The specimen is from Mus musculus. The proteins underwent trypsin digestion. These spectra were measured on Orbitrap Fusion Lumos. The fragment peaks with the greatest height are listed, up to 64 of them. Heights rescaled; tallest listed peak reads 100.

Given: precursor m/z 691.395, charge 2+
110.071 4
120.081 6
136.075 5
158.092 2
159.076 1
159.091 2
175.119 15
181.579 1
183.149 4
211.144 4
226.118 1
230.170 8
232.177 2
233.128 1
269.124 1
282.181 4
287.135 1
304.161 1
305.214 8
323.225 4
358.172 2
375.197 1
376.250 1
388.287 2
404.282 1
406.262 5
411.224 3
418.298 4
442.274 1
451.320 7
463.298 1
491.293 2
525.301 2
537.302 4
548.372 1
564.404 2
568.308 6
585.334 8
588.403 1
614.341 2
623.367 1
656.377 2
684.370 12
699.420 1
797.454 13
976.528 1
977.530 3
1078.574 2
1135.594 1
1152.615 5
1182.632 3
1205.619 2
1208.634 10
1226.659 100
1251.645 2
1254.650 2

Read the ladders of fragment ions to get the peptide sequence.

Neutral mass 1380.775 Da (precursor m/z 691.395, 2+).

Reading from the C-terminal end, the y series starts at water plus a proton (19.018):
y1 175.119: +156.101 = R
y2 304.161: +129.042 = E
y3 375.197: +71.036 = A
y5 585.334: +210.137 = a gap that may be L/I + P (this step gives no order)
y 976.528: +391.194 = an unresolved gap
From the end of the y ladder to the whole peptide (MH+): 405.25 = T with the terminal +304.21

From the N-terminus, the b series, with one proton (1.007) as its origin:
b1 406.262: +405.255 = T with the terminal +304.21
b2 537.302: +131.040 = M
b3 684.370: +147.068 = F
b4 797.454: +113.084 = L/I

Sequence with mass gaps: [+304.2071]-TMFL[210.137 Da]AER. Each L may be isoleucine.

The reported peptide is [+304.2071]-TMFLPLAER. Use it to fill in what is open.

- PL: calculated 210.137, observed 210.137
Its calculated mass is 1380.776 Da, and the precursor gives 1380.775.

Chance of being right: 0.99
Matched peaks: 120.081 (immonium F), 158.092 (y1-NH3), 175.119 (y1), 282.181 (int. PLA), 287.135 (y2-NH3), 304.161 (y2), 305.214 (whole tag), 358.172 (y3-NH3), 375.197 (y3), 406.262 (b1), 411.224 (int. PLAE), 537.302 (b2), 568.308 (y5-NH3), 585.334 (y5), 656.377 (a3), 684.370 (b3), 797.454 (b4), 976.528 (y8)